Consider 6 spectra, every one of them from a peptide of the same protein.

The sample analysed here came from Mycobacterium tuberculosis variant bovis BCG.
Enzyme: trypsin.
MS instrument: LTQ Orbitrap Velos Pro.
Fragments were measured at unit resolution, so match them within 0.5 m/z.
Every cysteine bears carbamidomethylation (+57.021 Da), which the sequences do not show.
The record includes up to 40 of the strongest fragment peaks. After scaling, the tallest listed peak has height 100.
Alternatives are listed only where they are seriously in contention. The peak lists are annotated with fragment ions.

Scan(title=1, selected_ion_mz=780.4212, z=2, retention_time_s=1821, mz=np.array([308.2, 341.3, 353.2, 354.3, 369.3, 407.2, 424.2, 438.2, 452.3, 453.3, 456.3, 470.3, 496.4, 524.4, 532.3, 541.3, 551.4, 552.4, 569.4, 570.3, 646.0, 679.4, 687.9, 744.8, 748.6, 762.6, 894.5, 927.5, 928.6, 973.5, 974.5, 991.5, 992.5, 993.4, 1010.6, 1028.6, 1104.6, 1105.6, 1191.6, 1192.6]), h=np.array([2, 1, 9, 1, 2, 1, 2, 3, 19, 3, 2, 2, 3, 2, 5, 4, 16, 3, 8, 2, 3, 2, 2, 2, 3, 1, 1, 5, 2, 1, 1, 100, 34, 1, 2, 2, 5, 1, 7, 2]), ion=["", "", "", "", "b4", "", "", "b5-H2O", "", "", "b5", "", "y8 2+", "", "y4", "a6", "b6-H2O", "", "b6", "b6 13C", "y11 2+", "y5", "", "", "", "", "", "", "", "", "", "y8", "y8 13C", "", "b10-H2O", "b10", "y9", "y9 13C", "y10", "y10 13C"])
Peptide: LGVVSIPTNM(ox)PM(ox)IR - 99%

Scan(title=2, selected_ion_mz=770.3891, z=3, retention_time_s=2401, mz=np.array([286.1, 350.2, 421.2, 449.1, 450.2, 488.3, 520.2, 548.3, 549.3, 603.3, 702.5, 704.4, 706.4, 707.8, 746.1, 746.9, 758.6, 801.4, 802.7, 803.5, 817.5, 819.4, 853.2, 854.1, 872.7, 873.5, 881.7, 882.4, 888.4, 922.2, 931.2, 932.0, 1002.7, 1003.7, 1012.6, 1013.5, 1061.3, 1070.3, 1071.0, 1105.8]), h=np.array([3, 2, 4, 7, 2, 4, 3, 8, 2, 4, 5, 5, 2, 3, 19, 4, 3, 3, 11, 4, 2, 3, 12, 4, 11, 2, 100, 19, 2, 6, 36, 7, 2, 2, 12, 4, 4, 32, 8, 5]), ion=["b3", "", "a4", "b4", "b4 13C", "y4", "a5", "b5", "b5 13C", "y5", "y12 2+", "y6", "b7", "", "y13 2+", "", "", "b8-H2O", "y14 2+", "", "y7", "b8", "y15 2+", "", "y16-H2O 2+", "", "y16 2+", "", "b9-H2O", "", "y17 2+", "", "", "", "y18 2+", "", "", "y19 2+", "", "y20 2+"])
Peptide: VADYVGTLSDDVEKLTDAELR - 99%

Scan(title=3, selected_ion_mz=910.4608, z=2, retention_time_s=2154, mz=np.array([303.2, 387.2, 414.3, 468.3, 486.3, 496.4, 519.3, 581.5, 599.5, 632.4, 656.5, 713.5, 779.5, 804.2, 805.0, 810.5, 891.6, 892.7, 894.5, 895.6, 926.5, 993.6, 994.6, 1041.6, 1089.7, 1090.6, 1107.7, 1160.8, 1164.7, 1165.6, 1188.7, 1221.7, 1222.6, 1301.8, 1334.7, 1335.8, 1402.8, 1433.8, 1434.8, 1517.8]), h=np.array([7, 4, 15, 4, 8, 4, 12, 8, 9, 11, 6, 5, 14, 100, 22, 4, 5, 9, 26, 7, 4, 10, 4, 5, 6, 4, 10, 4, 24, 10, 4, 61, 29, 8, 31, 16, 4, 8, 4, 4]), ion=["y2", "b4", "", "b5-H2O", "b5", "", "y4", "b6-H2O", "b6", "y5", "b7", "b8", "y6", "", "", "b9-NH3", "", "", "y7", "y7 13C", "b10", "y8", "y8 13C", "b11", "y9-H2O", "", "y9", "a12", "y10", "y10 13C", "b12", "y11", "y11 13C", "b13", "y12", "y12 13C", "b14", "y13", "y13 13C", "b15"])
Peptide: GTDIVLGGNVDFLTDQR - 99%

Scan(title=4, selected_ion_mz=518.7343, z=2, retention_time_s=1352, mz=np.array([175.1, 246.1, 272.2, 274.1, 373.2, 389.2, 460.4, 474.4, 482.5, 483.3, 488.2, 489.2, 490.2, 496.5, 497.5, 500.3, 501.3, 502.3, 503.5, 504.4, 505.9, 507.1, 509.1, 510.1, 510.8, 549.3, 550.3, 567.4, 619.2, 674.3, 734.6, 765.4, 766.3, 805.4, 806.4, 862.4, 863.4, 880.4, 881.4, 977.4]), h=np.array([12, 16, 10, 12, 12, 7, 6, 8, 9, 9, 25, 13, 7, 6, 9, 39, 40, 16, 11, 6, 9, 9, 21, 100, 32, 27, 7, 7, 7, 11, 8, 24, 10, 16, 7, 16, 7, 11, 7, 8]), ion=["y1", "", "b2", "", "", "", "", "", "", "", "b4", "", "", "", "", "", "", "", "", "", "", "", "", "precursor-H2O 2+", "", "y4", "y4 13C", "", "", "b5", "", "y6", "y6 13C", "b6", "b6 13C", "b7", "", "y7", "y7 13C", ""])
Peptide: RDSEWMGR - 99%

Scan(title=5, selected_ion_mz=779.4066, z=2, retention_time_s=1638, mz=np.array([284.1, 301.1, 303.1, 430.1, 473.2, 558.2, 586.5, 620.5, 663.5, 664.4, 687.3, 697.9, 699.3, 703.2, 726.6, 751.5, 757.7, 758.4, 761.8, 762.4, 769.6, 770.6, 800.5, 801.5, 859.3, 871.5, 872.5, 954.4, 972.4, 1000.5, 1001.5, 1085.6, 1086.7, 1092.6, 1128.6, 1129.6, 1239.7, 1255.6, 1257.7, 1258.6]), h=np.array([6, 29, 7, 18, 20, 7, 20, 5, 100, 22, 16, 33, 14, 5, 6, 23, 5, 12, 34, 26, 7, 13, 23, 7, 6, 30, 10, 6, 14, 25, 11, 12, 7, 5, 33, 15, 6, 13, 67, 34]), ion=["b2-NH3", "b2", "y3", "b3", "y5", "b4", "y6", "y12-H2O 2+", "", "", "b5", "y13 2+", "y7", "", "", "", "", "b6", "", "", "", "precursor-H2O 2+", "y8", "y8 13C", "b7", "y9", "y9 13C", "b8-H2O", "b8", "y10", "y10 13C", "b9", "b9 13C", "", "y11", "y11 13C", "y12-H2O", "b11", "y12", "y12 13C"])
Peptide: YHEQEATIIAVAGR - 99%

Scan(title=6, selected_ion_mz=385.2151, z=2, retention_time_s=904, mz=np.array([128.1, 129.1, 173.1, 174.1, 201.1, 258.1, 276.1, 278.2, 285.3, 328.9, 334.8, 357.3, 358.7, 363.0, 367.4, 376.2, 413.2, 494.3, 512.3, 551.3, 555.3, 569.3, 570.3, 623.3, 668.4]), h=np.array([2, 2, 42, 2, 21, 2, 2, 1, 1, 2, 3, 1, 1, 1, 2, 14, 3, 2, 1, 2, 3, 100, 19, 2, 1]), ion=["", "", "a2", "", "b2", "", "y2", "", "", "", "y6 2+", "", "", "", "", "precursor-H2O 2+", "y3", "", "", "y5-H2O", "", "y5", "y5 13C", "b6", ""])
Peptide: TVGVHEK - 99%

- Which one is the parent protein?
  Protein translocase subunit SecA 1 (secA1, P9WGP5).

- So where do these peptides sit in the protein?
  VADYVGTLSDDVEKLTDAELR (20-40), RDSEWMGR (137-144), TVGVHEK (259-265), LGVVSIPTNMPMIR (388-401), YHEQEATIIAVAGR (464-477), GTDIVLGGNVDFLTDQR (491-507).

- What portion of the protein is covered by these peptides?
  The covered part amounts to 81 of 949 residues (9%).